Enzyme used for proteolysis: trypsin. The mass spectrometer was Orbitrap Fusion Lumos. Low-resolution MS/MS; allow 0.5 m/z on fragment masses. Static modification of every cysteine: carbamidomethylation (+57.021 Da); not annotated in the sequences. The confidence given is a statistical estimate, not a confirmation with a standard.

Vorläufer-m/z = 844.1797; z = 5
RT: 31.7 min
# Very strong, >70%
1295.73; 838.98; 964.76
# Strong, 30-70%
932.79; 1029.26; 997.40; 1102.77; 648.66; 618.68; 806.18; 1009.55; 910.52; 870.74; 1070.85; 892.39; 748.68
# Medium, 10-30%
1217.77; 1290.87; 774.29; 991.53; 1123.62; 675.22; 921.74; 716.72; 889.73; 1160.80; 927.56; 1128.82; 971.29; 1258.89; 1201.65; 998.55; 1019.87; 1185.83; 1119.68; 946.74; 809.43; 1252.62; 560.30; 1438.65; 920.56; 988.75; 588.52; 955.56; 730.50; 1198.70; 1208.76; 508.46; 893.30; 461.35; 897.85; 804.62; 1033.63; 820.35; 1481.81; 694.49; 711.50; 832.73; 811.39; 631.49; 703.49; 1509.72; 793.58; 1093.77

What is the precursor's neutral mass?
Computed: 4215.862 Da. Method: (m/z − 1.00728) × 5.

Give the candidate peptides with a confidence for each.
* VVDEHNDTVNEGEAQFNDFESTEDM[+15.9949]LGSARENIPVHR (almost certain)

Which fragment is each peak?
508.46 (y4), 618.68 (y11(2+)), 675.22 (y12(2+)), 748.68 (y13(2+)), 870.74 (y15(2+)), 964.76 (y17(2+)), 1029.26 (y18(2+)), 1102.77 (y19(2+)), 1290.87 (y22(2+)), 694.49 (b6), 809.43 (b7), 910.52 (b8), 1009.55 (b9), 1123.62 (b10), 1252.62 (b11), 1438.65 (b13), 1509.72 (b14), 1093.77 (y19-H2O(2+)), 991.53 (b9-H2O)

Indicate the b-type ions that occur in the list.
b6, b7, b8, b9, b10, b11, b13 and b14.

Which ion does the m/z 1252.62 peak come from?
Peak at m/z 1252.62, assigned b11: the first 11 residues (VVDEHNDTVNE), charge 1+.

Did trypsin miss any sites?
Missed sites: 1, after R30.

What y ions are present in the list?
y4, y11, y12, y13, y15, y17, y18, y19 and y22.